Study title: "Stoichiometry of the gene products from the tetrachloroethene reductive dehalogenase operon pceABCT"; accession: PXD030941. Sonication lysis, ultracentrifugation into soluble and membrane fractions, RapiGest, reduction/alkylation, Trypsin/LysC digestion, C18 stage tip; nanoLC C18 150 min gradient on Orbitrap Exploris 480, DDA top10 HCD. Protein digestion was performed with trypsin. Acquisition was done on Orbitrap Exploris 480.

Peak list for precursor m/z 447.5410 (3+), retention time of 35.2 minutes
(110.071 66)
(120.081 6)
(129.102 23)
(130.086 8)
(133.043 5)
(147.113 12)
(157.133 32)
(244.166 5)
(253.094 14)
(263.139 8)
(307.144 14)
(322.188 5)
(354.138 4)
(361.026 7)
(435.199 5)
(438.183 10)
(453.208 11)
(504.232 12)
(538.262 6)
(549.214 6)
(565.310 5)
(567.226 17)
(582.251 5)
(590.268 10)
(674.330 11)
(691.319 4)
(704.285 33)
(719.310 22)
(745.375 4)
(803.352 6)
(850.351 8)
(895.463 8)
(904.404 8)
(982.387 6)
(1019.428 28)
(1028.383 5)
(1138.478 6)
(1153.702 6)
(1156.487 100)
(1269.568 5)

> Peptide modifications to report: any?
Yes, it has carbamidomethylation on C10.

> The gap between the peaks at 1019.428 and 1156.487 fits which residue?
The spacing comes out at 137.059. That corresponds to histidine (H), residue mass 137.059.

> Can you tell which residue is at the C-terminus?
K, lysine.

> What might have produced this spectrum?
AIHDTVHEMC(cam)K (high)

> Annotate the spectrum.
{"y9": 1156.487, "imm(H)": 110.071, "y5": 704.285, "a2": 157.133, "y8": 1019.428, "y1-H2O": 129.102, "y4": 567.226, "y2": 307.144, "HD internal": 253.094, "y1": 147.113, "HDTV internal": 453.208, "y3": 438.183, "y1-NH3": 130.086, "y7": 904.404, "y6": 803.352, "y4-H2O": 549.214, "y9-H2O": 1138.478, "b5": 538.262, "imm(C(cam))": 133.043, "y10": 1269.568, "b3": 322.188, "HDT internal": 354.138}